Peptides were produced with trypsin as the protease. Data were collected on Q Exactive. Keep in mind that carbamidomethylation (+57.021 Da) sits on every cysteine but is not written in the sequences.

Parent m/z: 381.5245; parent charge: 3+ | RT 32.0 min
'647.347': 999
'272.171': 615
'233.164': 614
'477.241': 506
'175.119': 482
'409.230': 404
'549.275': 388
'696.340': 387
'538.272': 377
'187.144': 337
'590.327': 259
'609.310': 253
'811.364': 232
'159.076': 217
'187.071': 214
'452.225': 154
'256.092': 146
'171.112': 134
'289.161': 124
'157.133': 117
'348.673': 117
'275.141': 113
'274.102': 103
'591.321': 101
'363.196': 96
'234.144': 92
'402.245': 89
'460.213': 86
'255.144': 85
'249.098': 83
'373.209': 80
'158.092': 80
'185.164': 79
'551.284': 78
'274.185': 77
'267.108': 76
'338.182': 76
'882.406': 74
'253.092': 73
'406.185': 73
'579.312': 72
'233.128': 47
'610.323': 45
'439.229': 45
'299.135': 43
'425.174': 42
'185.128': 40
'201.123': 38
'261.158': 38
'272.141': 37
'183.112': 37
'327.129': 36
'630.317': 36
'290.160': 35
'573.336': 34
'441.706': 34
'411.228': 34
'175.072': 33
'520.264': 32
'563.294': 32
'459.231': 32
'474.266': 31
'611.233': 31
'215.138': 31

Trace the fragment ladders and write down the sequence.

With a charge of 3+, the precursor at m/z 381.5245 amounts to 1141.552 Da as a neutral molecule.

y ladder, read from the C-terminal end, beginning with water plus a proton (19.018):
y1 175.119: +156.101 = R
y2 272.171: +97.052 = P
y3 409.230: +137.059 = H
y4 538.272: +129.042 = E
y5 609.310: +71.038 = A
y6 696.340: +87.030 = S
y7 811.364: +115.024 = D
y8 882.406: +71.042 = A
From the last y ion up to MH+: 260.15 = a gap that fits F + L/I (order open)

Partial sequence: [260.15 Da]ADSAEHPR.

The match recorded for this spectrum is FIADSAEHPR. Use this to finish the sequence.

The gap of 260.15 is FI, calculated 260.152.
The whole peptide comes to 1141.552 Da, against 1141.552 measured.

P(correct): 99%
Annotated peaks:
175.119,y1
272.171,y2
409.230,y3
538.272,y4
609.310,y5
696.340,y6
348.673,y6^2
811.364,y7
406.185,y7^2
882.406,y8
441.706,y8^2
261.158,b2
158.092,y1-NH3
255.144,y2-NH3
520.264,y4-H2O
233.164,a2
157.133,int IA-CO
159.076,int SA
185.128,int IA
187.071,int AD
249.098,int EH-H2O
256.092,int ADS-H2O
267.108,int EH
274.102,int ADS
425.174,int SAEH